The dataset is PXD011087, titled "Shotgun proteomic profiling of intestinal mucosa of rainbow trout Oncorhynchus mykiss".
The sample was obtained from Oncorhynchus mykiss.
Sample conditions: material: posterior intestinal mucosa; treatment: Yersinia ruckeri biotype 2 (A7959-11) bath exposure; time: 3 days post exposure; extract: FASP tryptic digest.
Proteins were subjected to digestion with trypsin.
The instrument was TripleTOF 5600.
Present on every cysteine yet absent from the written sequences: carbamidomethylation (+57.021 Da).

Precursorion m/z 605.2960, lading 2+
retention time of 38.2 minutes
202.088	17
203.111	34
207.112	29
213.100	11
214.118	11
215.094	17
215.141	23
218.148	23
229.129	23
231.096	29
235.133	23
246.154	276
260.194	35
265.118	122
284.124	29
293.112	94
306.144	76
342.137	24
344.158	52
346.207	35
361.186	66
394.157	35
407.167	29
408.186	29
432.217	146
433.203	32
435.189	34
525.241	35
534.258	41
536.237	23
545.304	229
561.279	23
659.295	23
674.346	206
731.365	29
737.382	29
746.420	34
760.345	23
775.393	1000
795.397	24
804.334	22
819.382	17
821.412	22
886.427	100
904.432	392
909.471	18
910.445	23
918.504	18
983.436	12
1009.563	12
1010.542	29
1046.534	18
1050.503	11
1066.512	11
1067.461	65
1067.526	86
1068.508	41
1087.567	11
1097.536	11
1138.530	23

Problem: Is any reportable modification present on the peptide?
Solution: No, nothing to report.

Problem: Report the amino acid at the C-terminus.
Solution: That is arginine (R).

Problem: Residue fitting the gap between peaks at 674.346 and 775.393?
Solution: The residue mass of threonine (T) is 101.048, which matches the gap of 101.047.

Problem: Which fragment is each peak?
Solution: 246.154 y2, 361.186 y3, 432.217 y4, 545.304 y5, 674.346 y6, 775.393 y7, 904.432 y8, 534.258 y9 2+, 1138.530 y10, 306.144 b3, 435.189 b4, 536.237 b5, 229.129 y2-NH3, 344.158 y3-NH3, 886.427 y8-H2O, 525.241 y9-H2O 2+, 760.345 b7-H2O, 231.096 ET internal, 265.118 YE-CO internal, 293.112 YE internal

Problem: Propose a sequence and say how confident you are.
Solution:
#1 AAYETELADAR (90%)

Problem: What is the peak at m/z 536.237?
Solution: At m/z 536.237: b5, corresponding to the first 5 residues (AAYET), charge 1+.

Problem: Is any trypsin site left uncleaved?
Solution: Zero missed sites.